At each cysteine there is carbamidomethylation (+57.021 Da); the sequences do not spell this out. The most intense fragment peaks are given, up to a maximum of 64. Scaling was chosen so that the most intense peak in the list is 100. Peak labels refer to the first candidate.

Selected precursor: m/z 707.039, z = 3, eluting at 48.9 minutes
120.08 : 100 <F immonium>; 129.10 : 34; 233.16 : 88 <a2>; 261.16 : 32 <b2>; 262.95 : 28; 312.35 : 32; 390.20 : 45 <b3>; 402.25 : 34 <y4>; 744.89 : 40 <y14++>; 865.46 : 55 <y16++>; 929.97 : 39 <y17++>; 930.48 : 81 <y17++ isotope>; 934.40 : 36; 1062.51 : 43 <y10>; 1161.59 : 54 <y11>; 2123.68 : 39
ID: LFELQDVIVKDSNTDVGAR - highly likely
Mods: none | Elemental formula: C92H151N25O32 | Cleavages seen: 6 of 18 | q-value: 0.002 | Protein: Phenylalanine--tRNA ligase beta subunit (fars-3, Q19713)

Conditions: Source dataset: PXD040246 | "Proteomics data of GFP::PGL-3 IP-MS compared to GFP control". Origin (species): Caenorhabditis elegans. Sample conditions: material: embryos; treatment: heat stress (26 °C); extract: GFP-Trap immunoprecipitation. The peptides result from digestion with trypsin. MS/MS on Orbitrap Exploris 480, fragmentation by HCD.